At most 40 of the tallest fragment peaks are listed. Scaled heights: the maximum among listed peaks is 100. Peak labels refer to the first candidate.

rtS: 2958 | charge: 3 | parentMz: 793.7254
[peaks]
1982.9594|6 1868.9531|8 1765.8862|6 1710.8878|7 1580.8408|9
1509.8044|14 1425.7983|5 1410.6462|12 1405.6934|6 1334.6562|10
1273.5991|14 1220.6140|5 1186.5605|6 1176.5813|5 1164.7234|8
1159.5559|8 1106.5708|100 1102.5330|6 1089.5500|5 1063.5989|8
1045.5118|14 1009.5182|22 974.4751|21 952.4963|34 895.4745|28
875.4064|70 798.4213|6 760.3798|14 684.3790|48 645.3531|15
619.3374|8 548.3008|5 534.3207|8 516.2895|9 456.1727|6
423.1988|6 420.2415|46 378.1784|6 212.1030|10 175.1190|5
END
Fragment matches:
- y1, 175.1190
- int. NP, 212.1030
- b1, 420.2415
- int. PGGPN, 423.1988
- int. PQDD, 456.1727
- y5, 516.2895
- b3, 645.3531
- y7, 684.3790
- b4, 760.3798
- y8, 798.4213
- b5, 875.4064
- y9, 895.4745
- y10, 952.4963
- b6, 974.4751
- y11, 1009.5182
- b7, 1045.5118
- y12-NH3, 1089.5500
- b8, 1102.5330
- y12, 1106.5708
- b9, 1159.5559
- y13, 1220.6140
- b10, 1273.5991
- y15, 1334.6562
- y16, 1405.6934
- b12-NH3, 1410.6462
Proposed peptide: (+304.21)-DPQDDVAGGNPGGPNPAAQAAR (prob. 99%)
PTMs: a TMTpro tag on the N-terminus; Calculated monoisotopic mass: 2378.1536 Da; Mass error: +0.3 ppm; Share of listed intensity explained: 83%; Bonds covered: 16 of 21; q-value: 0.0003; Source protein: Nuclear receptor subfamily 2, group F, member 1 (Nr2f1, F2Z3S9); Residues: 10-31; Species: Rattus norvegicus

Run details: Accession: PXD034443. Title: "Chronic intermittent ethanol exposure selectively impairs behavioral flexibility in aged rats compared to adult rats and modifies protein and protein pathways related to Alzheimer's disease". The sample is from Rattus norvegicus. Sample conditions: material: hippocampus; time: young adult (8 weeks old at start); tmt mix: ethanol gavage and water gavage rats; fraction: 4. The peptides come from proteins digested with trypsin. For these measurements the instrument was Q Exactive HF.